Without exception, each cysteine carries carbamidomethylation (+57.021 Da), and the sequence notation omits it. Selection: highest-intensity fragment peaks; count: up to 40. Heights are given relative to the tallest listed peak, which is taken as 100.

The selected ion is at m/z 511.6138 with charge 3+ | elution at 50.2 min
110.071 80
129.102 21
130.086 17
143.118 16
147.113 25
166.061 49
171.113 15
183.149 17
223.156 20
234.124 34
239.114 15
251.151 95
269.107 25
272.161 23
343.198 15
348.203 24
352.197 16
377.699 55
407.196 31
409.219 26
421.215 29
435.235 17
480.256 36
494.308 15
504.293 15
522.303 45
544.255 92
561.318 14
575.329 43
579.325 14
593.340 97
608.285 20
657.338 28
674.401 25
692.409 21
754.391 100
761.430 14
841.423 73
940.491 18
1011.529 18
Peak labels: 147.113 y1 +K | 407.196 y3 +ME | 544.255 y4 +H | 657.338 y5 +I | 754.391 y6 +P | 377.699 y6(2+) | 841.423 y7 +S | 421.215 y7(2+) | 940.491 y8 +V | 1011.529 y9 +A | 251.151 b2 +IH | 352.197 b3 +T | 409.219 b4 +G | 522.303 b5 +I | 593.340 b6 +A | 692.409 b7 +V | 129.102 y1-H2O | 130.086 y1-NH3 | 504.293 b5-H2O | 575.329 b6-H2O | 674.401 b7-H2O | 761.430 b8-H2O | 223.156 a2 | 494.308 a5 | 143.118 internal GI-CO | 171.113 internal GI | 239.114 internal HT | 269.107 internal HM | 272.161 internal TGI | 343.198 internal TGIA | 348.203 internal PIH | 435.235 internal SPIH | 608.285 internal PIHME | 110.071 Imm-H
Peptide matches:
#1 IHTGIAVSPIHMEK: very strong, 99%
Formula: C68H113N19O19S | Error: +1.0 ppm | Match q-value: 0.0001 | From protein: 2-isopropylmalate synthase (leuA, A0A857DJ76) | Protein's organism: Dehalobacter restrictus | Order not fixed by the main ion series: I1-H2, M12-E13

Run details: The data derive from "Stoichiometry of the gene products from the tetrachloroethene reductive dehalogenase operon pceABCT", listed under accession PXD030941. The sample was taken from Dehalobacter restrictus. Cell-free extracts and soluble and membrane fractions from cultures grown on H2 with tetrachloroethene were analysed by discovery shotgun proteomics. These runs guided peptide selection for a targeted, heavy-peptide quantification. Proteolytic enzyme: trypsin. Mass spectrometer Orbitrap Exploris 480, fragmentation HCD.